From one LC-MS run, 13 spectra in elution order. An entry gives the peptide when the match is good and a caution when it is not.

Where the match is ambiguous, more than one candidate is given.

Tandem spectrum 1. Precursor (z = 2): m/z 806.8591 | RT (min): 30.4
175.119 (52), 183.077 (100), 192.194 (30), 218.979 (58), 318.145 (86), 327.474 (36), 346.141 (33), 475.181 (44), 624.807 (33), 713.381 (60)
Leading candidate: [Formyl]-GPYESGSGHSSGLGHR, 0.40; other, 0.60
Observed mass: 1611.704 Da
Marked peaks:
y1: 175.119
b2: 183.077
a3: 318.145
b3: 346.141
b4: 475.181

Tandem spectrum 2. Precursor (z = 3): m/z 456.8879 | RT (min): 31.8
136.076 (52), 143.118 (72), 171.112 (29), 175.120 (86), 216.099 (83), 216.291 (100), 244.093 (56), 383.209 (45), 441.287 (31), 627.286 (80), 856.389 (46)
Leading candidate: NEVGLTQDEAHR, 0.90
Cleavages seen: 4 of 11; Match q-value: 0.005; Source protein: Integral membrane protein (Ptm1) (KXV57_008397, A0A9P8SRI8); Observed mass: 1367.642 Da; Cleavage: one end was not made by the enzyme; Residues whose order the peaks leave open: N1-E2, V3-L5, T6-Q7, D8-H11
Marked peaks:
internal GL-CO: 143.118
internal GL: 171.112
y1: 175.120
a2: 216.099
b2: 244.093
y5: 627.286
y7: 856.389

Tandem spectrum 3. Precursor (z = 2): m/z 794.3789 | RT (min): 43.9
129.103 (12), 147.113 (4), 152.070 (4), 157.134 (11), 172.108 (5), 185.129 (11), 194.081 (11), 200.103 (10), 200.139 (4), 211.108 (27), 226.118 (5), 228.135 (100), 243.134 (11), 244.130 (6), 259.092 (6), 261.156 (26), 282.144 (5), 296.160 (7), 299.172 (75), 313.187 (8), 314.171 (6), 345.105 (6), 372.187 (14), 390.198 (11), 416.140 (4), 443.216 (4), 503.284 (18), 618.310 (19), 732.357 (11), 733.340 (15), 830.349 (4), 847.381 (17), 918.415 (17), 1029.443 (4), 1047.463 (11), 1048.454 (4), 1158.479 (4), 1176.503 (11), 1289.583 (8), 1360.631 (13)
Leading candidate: VQALEEANN[Deamidated]DLENK, 0.70; VQALEEAN[Deamidated]NDLENK, 0.25
Source protein: Keratin, type I cytoskeletal 9 (KRT9, P35527); Observed mass: 1586.743 Da
Marked peaks, assuming the first:
y1-H2O: 129.103
y1: 147.113
internal AL-CO: 157.134
internal QA-CO: 172.108
internal AL: 185.129
internal QA: 200.103
a2: 200.139
b2-NH3: 211.108
b2: 228.135
internal LE: 243.134
y2-NH3: 244.130
internal EE: 259.092
y2: 261.156
b3-NH3: 282.144
internal ALE-H2O: 296.160
b3: 299.172
internal QAL: 313.187
internal ALE: 314.171
internal NN[Deamidated]D: 345.105
y3-H2O: 372.187
y3: 390.198
internal ANN[Deamidated]D: 416.140
internal ALEE: 443.216
y4: 503.284
y5: 618.310
y6: 733.340
y7-NH3: 830.349
y7: 847.381
y8: 918.415
y9-H2O: 1029.443
y9: 1047.463
y10: 1176.503
y11: 1289.583
y12: 1360.631

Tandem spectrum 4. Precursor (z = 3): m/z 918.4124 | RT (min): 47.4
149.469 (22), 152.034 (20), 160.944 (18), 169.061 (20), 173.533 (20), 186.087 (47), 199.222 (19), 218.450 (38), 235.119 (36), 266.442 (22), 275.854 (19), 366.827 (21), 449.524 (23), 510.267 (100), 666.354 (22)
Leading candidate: GQEAQGDGLTGAN[Deamidated]GNVNETGTDGVPHEK, 0.40; GQEAQGDGLTGANGN[Deamidated]VNETGTDGVPHEK, 0.10; GQEAQGDGLTGANGNVN[Deamidated]ETGTDGVPHEK, 0.10; other, 0.40
Observed mass: 2752.215 Da
Marked peaks, assuming the first:
b2-NH3: 169.061
b2: 186.087
internal PH: 235.119
y4: 510.267
y6: 666.354

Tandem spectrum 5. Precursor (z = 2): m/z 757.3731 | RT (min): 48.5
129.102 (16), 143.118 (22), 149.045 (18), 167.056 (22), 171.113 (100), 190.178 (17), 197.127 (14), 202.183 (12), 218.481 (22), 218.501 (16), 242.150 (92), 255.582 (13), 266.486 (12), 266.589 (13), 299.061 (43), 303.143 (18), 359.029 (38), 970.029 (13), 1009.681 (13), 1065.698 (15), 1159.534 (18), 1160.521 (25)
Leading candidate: VAAIPEENEVGEEK, 0.60; other, 0.40
Observed mass: 1512.732 Da
Marked peaks:
y1-H2O: 129.102
a2: 143.118
b2: 171.113
b3: 242.150
y10: 1159.534

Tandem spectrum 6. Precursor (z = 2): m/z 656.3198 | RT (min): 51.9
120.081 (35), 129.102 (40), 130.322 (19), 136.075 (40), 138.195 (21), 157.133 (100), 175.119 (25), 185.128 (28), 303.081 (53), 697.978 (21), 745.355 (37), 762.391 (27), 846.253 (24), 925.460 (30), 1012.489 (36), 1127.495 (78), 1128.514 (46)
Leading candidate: AIDSYW[Dioxidation]QQLR, 0.85; other, 0.15
Cleavages seen: 5 of 9; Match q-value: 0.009; Source protein: Pyruvate carboxylase (KXV57_001557, A0A8H4IDC9); Observed mass: 1310.625 Da; Residues whose order the peaks leave open: A1-I2, W6-L9
Marked peaks:
imm. Y: 136.075
a2: 157.133
y1: 175.119
b2: 185.128
y5-NH3: 745.355
y5: 762.391
y6: 925.460
y7: 1012.489

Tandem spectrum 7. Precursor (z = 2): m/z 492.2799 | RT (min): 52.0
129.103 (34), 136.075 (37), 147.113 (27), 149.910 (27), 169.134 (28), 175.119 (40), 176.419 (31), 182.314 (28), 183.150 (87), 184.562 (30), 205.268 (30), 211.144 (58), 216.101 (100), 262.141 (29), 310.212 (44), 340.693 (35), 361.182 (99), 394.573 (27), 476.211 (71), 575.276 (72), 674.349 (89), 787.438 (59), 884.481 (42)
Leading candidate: VPLVVN[Deamidated]GER, 0.99
Cleavages seen: 7 of 8; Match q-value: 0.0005; Source protein: Carnitine O-acetyltransferase, mitochondrial (KXV57_005727, A0A229YDP5); Observed mass: 982.545 Da; Residues whose order the peaks leave open: G7-E8
Marked peaks:
a2: 169.134
y1: 175.119
internal PL-CO: 183.150
internal PL: 211.144
b3: 310.212
y3: 361.182
y4: 476.211
y5: 575.276
y6: 674.349
y7: 787.438
y8: 884.481

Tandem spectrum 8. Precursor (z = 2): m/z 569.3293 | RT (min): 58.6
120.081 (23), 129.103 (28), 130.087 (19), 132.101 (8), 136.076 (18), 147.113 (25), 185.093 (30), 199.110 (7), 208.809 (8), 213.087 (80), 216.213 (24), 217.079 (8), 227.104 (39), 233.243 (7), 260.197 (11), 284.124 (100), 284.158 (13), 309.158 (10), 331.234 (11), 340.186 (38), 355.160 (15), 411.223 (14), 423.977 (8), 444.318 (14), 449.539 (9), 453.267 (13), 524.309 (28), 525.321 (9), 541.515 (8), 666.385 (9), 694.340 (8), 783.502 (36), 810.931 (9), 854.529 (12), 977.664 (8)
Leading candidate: PDAAPEIIAIK, 0.99
Cleavages seen: 7 of 10; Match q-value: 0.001; Source protein: Uncharacterized protein (KXV57_002588, A0A229XQ38); Observed mass: 1136.644 Da; Cleavage: one end was not made by the enzyme; Residues whose order the peaks leave open: P1-D2, P5-I7
Marked peaks:
y1-H2O: 129.103
y1-NH3: 130.087
y1: 147.113
a2: 185.093
internal PE-CO: 199.110
b2: 213.087
internal PE: 227.104
y2: 260.197
b3: 284.124
y3: 331.234
internal PEI: 340.186
b4: 355.160
internal APEI: 411.223
y4: 444.318
internal PEIIA: 524.309
b7: 694.340
y7: 783.502
y8: 854.529

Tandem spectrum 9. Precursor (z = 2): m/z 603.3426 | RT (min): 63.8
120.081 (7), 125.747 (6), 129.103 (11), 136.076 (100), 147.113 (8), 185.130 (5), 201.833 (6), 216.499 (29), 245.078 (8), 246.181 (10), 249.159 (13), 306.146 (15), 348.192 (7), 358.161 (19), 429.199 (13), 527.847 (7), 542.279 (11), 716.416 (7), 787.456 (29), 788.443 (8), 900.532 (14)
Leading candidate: AAYLAIDEIVK, 0.99
Cleavages seen: 5 of 10; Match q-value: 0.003; Source protein: Pyruvate carboxylase (KXV57_001557, A0A8H4IDC9); Observed mass: 1204.671 Da; Cleavage: one end was not made by the enzyme; Residues whose order the peaks leave open: A1-Y3, I6-I9
Marked peaks:
y1-H2O: 129.103
imm. Y: 136.076
y1: 147.113
internal LA: 185.130
internal DE: 245.078
y2: 246.181
b3: 306.146
internal AYL: 348.192
internal IDE: 358.161
internal AIDE: 429.199
y6: 716.416
y7: 787.456
y8: 900.532

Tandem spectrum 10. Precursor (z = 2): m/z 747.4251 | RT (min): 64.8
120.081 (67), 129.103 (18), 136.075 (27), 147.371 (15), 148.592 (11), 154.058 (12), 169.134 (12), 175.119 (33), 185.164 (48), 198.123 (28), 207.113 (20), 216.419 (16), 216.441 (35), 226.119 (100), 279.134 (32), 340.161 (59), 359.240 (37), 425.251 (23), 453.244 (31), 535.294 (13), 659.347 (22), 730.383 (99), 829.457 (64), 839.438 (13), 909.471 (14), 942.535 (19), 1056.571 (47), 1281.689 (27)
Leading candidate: VLPQNLVANADLAR, 0.99
Cleavages seen: 8 of 13; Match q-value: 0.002; Source protein: Large ribosomal subunit protein uL4 C-terminal domain-containing protein (KXV57_006078, A0A229XRB6); Observed mass: 1492.836 Da; Cleavage: one end was not made by the enzyme; Residues whose order the peaks leave open: V1-L2, P3-Q4, N9-D11, L12-A13
Marked peaks:
y1: 175.119
a2: 185.164
internal PQ-CO: 198.123
internal PQ: 226.119
internal PQN: 340.161
y3: 359.240
internal LPQN: 453.244
y6: 659.347
y7: 730.383
y8: 829.457
y9: 942.535
y10: 1056.571
y12: 1281.689

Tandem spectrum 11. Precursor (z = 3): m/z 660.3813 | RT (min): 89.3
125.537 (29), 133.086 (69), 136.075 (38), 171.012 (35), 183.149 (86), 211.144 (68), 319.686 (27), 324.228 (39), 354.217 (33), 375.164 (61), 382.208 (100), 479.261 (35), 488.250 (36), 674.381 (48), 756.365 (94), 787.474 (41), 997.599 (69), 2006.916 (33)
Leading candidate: PQGVPYNLLPLLAQVATGK, 0.90
Cleavages seen: 5 of 18; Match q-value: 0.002; Source protein: UDP-glucose 4-epimerase (KXV57_004597, A0A229WA47); Observed mass: 1978.122 Da; Cleavage: one end was not made by the enzyme; Residues whose order the peaks leave open: P1-V4, Y6-N7, P10-L12, A13-K19
Marked peaks:
imm. Y: 136.075
internal LP-CO: 183.149
internal LP: 211.144
internal LLP: 324.228
internal PYN: 375.164
b4: 382.208
b5: 479.261
internal PYNL: 488.250
y7: 674.381
b7: 756.365
y10: 997.599

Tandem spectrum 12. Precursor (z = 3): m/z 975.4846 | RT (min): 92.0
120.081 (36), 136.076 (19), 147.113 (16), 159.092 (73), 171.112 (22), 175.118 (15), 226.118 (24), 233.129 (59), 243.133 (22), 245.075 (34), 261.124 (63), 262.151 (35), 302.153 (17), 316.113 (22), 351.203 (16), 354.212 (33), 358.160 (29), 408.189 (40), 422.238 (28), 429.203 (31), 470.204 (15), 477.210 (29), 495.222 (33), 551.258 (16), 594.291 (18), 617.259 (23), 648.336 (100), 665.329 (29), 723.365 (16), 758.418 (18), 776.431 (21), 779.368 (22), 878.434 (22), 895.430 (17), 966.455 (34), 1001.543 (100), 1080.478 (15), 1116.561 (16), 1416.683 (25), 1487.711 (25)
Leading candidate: IGMADELIPYFSVAWNDPQKPEAGFK picked at isotope +1, 0.90
Cleavages seen: 12 of 25; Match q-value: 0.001; Source protein: Acetyl-CoA carboxylase (CUT6, A0A9P8NP38); Observed mass: 2923.432 Da (M+1 peak); Residues whose order the peaks leave open: I1-G2, A4-E6, L7-V13, W15-N16, P18-Q19, P21-E22, G24-F25
Marked peaks:
imm. F: 120.081
imm. Y: 136.076
y1: 147.113
imm. W: 159.092
b2: 171.112
internal PQ: 226.118
internal PY-CO: 233.129
internal EL: 243.133
internal DE: 245.075
internal PY: 261.124
b3: 302.153
internal ADE: 316.113
y3: 351.203
internal PQK: 354.212
internal DEL: 358.160
internal PYF: 408.189
y4: 422.238
b5-H2O: 470.204
internal PYFS: 495.222
internal PYFSV: 594.291
b6: 617.259
y6: 648.336
internal PYFSVA: 665.329
y7-H2O: 758.418
y7: 776.431
y9: 1001.543
y10: 1116.561
y12: 1416.683
y13: 1487.711

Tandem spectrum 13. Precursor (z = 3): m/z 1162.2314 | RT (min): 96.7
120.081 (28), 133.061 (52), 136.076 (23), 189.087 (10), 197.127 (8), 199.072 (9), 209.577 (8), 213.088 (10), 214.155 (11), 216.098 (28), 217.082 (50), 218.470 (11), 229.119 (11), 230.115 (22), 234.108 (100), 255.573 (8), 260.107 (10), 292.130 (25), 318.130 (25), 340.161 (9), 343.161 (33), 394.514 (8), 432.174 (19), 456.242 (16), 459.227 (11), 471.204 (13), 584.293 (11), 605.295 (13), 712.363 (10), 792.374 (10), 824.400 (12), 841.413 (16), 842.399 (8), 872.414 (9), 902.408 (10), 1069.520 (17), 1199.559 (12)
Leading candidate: LDNLQQEIDFLTALYQAELSQMQTQISETN, 0.90
Cleavages seen: 9 of 29; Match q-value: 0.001; Source protein: Keratin, type II cytoskeletal 1 (KRT1, P04264); Observed mass: 3483.672 Da; Cleavage: one end was not made by the enzyme; Residues whose order the peaks leave open: L1-D2, I8-D9, F10-Q23, T24-E28
Marked peaks:
imm. F: 120.081
y1: 133.061
imm. Y: 136.076
y2-H2O: 216.098
y2-NH3: 217.082
b2: 229.119
internal QT: 230.115
y2: 234.108
internal QM: 260.107
internal YQ: 292.130
internal SET: 318.130
b3: 343.161
y4-H2O: 432.174
b4: 456.242
b6: 712.363
y7: 792.374
b7: 841.413
b9: 1069.520
b10-NH3: 1199.559

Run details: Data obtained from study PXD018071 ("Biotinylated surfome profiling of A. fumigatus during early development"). Organism: Aspergillus fumigatus CEA10. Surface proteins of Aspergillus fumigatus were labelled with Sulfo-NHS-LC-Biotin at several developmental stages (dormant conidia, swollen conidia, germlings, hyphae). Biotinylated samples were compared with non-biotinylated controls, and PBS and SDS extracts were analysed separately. Recorded for this sample: strain: CEA10; extract: SDS buffer extract. Proteins were cut into peptides with trypsin. The instrument was Q Exactive HF.